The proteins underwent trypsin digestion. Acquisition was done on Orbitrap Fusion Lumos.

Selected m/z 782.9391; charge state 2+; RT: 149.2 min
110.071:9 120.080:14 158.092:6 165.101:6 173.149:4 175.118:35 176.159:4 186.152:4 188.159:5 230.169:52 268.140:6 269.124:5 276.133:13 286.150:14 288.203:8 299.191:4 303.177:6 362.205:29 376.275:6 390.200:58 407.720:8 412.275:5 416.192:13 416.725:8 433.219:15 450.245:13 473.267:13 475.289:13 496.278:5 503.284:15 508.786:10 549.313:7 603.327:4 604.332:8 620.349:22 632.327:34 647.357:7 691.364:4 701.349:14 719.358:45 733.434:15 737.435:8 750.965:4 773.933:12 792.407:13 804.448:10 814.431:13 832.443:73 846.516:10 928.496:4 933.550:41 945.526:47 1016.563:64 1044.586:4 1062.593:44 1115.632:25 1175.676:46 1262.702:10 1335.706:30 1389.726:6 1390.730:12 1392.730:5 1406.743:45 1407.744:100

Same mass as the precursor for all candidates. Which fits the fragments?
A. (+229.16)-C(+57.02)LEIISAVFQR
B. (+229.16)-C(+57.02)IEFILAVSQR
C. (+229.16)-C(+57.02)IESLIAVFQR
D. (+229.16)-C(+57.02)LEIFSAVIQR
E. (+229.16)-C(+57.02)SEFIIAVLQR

(C)
The counts of b and y ions that match are 15 for A, 9 for B, 19 for C, 9 for D and 5 for E.

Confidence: 99%
Annotation: imm. F 120.08; y1-NH3 158.09; y1 175.12; whole tag 230.17; internal FQ 276.13; y2-NH3 286.15; y2 303.18; a1 362.21; b1 390.20; y3-NH3 433.22; y3 450.25; a2 475.29; b2 503.28; y4 549.31; y5-NH3 603.33; a3 604.33; y5 620.35; b3 632.33; a4 691.36; b4-H2O 701.35; b4 719.36; y6 733.43; precursor-H2O++ 773.93; a5 804.45; b5-H2O 814.43; b5 832.44; y7 846.52; y8 933.55; b6 945.53; b7 1016.56; y9-H2O 1044.59; y9 1062.59; b8 1115.63; y10 1175.68; b9 1262.70